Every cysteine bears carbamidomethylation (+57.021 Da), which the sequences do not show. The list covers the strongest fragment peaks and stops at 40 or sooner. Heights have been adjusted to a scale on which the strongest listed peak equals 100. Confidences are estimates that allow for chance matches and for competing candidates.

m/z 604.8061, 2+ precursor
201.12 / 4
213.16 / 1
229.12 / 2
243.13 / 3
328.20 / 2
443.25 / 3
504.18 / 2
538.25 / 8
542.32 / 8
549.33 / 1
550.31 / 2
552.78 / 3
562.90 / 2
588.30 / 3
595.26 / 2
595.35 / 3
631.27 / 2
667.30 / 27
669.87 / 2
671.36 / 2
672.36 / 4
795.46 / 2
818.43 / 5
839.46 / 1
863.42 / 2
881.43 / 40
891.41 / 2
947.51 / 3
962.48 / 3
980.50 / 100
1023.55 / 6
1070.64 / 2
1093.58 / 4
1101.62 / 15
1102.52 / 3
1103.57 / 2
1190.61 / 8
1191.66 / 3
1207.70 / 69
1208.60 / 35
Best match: DIVK(hib)EFEDK
Probability: 90%
Other candidates: none
Monoisotopic mass: 1207.5972 Da | Mass error: +0.3 ppm | Intensity explained: 63% | Backbone bonds with an ion: 6 of 8 | Protein's organism: Mus musculus | Neutral mass: 1207.598 Da
What each peak is: 980.50 y7; 881.43 y6; 1208.60 precursor; 667.30 y5; 542.32 b4; 538.25 y4; 818.43 b6; 201.12 a2; 1093.58 y8; 443.25 internal VK(hib)E; 962.48 y7-H2O; 229.12 b2; 863.42 y6-H2O; 671.36 b5; 213.16 internal IV

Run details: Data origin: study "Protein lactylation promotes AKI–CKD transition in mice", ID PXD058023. The specimen is from Mus musculus. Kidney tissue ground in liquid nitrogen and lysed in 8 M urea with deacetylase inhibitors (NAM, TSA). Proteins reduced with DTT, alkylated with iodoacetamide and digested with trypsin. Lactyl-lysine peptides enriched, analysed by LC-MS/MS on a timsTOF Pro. Experimental condition: material: kidney. The peptides result from digestion with trypsin. Acquisition was done on timsTOF Pro. Multiply charged fragments may be listed at their singly charged m/z, since the data were charge-deconvoluted.